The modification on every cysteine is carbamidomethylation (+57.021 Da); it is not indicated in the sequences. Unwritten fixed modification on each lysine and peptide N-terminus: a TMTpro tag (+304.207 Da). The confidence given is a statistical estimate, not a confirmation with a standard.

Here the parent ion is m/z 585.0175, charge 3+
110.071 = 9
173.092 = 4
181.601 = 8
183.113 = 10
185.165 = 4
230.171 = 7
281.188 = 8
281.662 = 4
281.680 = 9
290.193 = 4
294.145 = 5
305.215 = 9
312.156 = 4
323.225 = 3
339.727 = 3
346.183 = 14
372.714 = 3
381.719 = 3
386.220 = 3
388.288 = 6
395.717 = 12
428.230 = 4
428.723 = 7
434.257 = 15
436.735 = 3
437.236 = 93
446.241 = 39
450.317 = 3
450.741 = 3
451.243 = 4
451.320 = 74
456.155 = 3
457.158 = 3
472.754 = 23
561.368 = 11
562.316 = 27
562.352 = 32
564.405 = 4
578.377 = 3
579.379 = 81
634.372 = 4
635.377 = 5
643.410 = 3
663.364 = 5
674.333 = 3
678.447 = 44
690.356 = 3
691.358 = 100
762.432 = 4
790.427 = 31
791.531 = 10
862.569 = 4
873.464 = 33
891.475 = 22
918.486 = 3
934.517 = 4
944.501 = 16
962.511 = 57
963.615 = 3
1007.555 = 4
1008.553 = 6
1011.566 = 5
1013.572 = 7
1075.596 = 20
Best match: EQEVTALVQK 99%
PTMs: only the fixed ones | Explained intensity: 65% | Bonds covered: 9 of 9 | Protein's organism: Mus musculus | Observed mass: 1752.031 Da
Labelled peaks:
  173.092 int TA
  281.680 y2-NH3++
  290.193 y2++
  305.215 cleaved tag
  339.727 y3++
  434.257 b1
  451.320 y1
  561.368 y2-H2O
  562.316 b2
  562.352 y2-NH3
  579.379 y2
  663.364 a3
  674.333 b3-NH3
  678.447 y3
  691.358 b3
  762.432 a4
  790.427 b4
  791.531 y4
  862.569 y5
  873.464 b5-H2O
  891.475 b5
  934.517 a6
  944.501 b6-H2O
  962.511 b6
  963.615 y6
  1075.596 b7

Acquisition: Species: Mus musculus. The study develops a luminescence-based high-throughput assay for GLUT4 translocation and identifies a small-molecule insulin sensitizer that acts through Unc119 proteins, independently of PPAR. Proteomics samples were TMTpro 16-plex labelled, pooled and fractionated, so each run holds a mix of conditions. Sample details: multiplex: pooled TMTpro-16plex channels of mixed experimental conditions. Proteins were proteolysed with trypsin. Instrument = Orbitrap Eclipse; fragmentation = HCD.